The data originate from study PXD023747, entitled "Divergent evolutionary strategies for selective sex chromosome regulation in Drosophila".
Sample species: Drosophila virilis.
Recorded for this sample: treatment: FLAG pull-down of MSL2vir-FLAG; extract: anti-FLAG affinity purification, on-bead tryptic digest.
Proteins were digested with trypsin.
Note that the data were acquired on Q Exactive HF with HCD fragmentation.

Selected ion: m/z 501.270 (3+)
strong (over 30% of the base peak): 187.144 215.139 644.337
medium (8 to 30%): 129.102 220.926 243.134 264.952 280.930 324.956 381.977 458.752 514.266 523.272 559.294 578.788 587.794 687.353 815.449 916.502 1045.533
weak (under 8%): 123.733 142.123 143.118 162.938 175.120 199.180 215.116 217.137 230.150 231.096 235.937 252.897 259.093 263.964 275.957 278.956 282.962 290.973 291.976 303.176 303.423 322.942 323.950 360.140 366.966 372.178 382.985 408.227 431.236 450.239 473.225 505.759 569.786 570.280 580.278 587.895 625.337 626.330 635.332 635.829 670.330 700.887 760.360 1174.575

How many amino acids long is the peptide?
Residue count: 12.

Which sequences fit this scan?
TLIEETKQQQQR, probability 0.99

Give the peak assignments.
y_1 = 175.12, y_2 = 303.18, y_3 = 431.24, y_4 = 559.29, y_7 = 916.50, y_7^2 = 458.75, y_8 = 1045.53, y_8^2 = 523.27, y_9 = 1174.58, y_9^2 = 587.79, y_10^2 = 644.34, y_11^2 = 700.89, b_2 = 215.14, b_6 = 687.35, b_7 = 815.45, b_7^2 = 408.23, y_5-NH3 = 670.33, y_7-NH3^2 = 450.24, y_8-H2O^2 = 514.27, y_9-H2O^2 = 578.79, y_10-H2O^2 = 635.33, y_10-NH3^2 = 635.83, a_2 = 187.14, TK internal = 230.15, ET internal = 231.10, IE internal = 243.13, EE internal = 259.09, EET internal = 360.14, IEE internal = 372.18, IEET internal = 473.23

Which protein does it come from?
AAA+ ATPase domain-containing protein (Dvir\GJ23507, B4LWT4), residues 120 to 131.

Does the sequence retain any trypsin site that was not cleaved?
The enzyme failed to cut after K7, giving a count of 1.

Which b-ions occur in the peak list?
b2, b6 and b7.

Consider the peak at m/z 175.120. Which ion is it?
For m/z 175.120, the assignment is y_1: the last residue (R), charge 1+.